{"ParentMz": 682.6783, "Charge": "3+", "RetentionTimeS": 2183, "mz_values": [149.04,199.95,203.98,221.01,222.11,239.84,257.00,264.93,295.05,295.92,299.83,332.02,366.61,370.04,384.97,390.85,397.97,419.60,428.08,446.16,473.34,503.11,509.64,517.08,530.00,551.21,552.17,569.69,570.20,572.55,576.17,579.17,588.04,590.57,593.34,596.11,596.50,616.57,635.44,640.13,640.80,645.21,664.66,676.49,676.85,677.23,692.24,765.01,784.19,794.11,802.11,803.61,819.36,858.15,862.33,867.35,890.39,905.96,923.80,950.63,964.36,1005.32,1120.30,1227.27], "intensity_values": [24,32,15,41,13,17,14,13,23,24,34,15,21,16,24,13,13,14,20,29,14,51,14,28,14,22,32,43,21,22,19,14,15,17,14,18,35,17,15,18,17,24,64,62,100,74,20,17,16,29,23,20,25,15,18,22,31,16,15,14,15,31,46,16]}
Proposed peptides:
1. QAIKQAGSAADDASSKANQGK (confident)
Mods: none
Precursor error: -0.3 ppm
Matched intensity: 50%
Bond coverage: 15 of 20
Measured neutral mass: 2045.013 Da
Residues whose order the peaks leave open: Q1-A2, Q5-S8, G20-K21
Fragment annotation:
y2	203.98
y3	332.02
y4	446.16
y5	517.08
y6	645.21
y7 2+	366.61
y8	819.36
y9	890.39
y10	1005.32
y10 2+	503.11
y11	1120.30
y12 2+	596.50
y12 3+	397.97
y17 2+	803.61
y18 2+	867.35
y19 2+	923.80
b2	199.95
b4 2+	221.01
b8	784.19
b13	1227.27
b3-H2O	295.05
b5-H2O	551.21
b12-H2O 2+	569.69
b15-H2O 2+	692.24
y4-H2O or b9 2+	428.08
b6 or y20 3+	640.13
b18 2+ or y18-H2O 2+	858.15
b20 2+ or y20-H2O 2+	950.63
precursor-H2O 3+	676.85

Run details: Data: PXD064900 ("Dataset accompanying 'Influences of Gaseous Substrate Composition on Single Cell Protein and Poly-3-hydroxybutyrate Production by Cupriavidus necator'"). Species: Cupriavidus necator H16. Experimental condition: strain: H16 (ATCC 17699); material: cell pellet; medium: defined minimal medium DSM 55 modified. Enzyme used for proteolysis: trypsin. The instrument used was Orbitrap Fusion Lumos. Fragments were measured at unit resolution, so match them within 0.5 m/z.